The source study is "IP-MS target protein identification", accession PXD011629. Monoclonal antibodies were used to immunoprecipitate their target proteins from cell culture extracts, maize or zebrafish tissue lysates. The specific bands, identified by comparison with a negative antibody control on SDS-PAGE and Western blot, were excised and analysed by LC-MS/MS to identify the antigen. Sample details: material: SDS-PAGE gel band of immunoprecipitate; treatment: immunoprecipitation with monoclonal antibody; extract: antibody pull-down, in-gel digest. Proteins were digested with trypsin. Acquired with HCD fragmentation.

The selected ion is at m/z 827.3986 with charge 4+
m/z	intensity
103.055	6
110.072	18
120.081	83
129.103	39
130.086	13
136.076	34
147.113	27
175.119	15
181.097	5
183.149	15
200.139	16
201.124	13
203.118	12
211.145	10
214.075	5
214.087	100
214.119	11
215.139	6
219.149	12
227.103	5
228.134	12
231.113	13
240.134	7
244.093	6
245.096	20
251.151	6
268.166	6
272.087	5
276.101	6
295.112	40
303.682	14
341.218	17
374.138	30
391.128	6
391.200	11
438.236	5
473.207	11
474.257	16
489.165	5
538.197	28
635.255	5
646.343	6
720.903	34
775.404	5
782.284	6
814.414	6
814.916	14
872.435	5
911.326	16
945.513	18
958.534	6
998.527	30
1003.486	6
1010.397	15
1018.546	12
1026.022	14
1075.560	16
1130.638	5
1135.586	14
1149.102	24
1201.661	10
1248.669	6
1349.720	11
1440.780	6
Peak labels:
  147.113 y1 +K
  998.527 y8
  1135.586 y9 +H
  1248.669 y10 +L
  1349.720 y11 +T
  1026.022 y17(2+)
  1075.560 y18(2+) +V
  1149.102 y19(2+) +F
  295.112 b2 +FM[+15.9949]
  538.197 b4 +QD
  635.255 b5 +P
  782.284 b6 +M[+15.9949]
  911.326 b7 +E
  1010.397 b8 +V
  129.103 y1-H2O
  130.086 y1-NH3
  231.113 b2-CH4SO
  215.139 int. LT
  244.093 int. QD
  245.096 int. PM[+15.9949]
  251.151 int. LH
  276.101 int. M[+15.9949]Q
  374.138 int. PM[+15.9949]E
  391.128 int. M[+15.9949]QD
  473.207 int. PM[+15.9949]EV
  489.165 int. DPM[+15.9949]E
  110.072 immonium H
  120.081 immonium F
  136.076 immonium Y
Possible peptides:
  FM[+15.9949]QDPM[+15.9949]EVFVDDETKLTLHGLQQYYVK (confidence 0.99)
Modified residues: oxidation on M2 and oxidation on M6; Formula: C149H224N34O47S2; Monoisotopic mass: 3305.5625 Da; Share of listed intensity explained: 55%; Measured neutral mass: 3305.565 Da; Residues whose order the peaks leave open: F1-M2, Q3-D4, D11-L16, G20-V26